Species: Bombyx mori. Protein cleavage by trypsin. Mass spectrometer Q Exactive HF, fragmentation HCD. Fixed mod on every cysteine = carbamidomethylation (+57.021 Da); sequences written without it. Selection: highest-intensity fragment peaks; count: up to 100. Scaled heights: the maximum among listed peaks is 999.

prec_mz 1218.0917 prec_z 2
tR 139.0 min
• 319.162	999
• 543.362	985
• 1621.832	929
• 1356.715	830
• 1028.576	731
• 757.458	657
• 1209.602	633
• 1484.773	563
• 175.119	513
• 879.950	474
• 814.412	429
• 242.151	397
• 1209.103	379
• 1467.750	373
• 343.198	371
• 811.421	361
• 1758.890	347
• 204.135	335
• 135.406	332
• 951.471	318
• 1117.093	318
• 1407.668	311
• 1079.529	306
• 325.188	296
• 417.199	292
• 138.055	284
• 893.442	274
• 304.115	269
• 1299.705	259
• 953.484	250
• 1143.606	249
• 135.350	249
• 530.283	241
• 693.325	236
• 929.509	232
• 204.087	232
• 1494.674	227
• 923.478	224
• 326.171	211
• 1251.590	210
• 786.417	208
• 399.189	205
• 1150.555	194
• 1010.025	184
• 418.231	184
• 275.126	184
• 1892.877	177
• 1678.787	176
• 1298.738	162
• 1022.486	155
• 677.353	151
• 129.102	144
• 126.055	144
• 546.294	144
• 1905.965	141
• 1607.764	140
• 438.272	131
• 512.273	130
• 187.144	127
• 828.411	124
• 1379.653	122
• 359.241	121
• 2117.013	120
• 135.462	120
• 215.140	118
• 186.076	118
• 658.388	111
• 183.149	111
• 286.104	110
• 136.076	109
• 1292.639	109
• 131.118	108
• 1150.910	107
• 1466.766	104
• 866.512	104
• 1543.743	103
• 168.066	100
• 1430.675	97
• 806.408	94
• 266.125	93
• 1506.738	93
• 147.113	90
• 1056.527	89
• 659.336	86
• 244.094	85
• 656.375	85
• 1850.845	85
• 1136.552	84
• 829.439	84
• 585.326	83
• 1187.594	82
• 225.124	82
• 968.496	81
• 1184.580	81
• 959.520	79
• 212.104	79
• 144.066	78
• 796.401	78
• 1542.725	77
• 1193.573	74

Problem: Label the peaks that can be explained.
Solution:
147.113,y1
204.135,y2
319.162,y3
418.231,y4
546.294,y5
693.325,y6
806.408,y7
893.442,y8
1022.486,y9
1251.590,y11
1379.653,y12
1494.674,y13
1607.764,y14
1850.845,y16
242.151,b2
343.198,b3
585.326,b5
828.411,b7
1056.527,b9
1184.580,b10
1542.725,b13
2117.013,b18
129.102,y1-H2O
829.439,y8-CH4SO
1187.594,y11-CH4SO
1430.675,y13-CH4SO
225.124,b2-NH3
325.188,b3-H2O
326.171,b3-NH3
438.272,b4-H2O
923.478,b8-H2O

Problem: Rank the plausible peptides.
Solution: IQTIENELDQTQESLM(ox)QVN(deam)GK [99%]

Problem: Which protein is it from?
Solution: Tropomyosin-2 (Q1HPQ0), residues 50 to 70 (not unique: other genes encoding it, 1).

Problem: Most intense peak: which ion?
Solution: What appears at m/z 319.162 is y3, namely the last 3 residues (NGK), charge 1+.

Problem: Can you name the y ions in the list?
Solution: y1, y2, y3, y4, y5, y6, y7, y8, y9, y11, y12, y13, y14 and y16.

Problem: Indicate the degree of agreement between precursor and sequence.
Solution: Calc. m/z 1218.0840, error +6.4 ppm.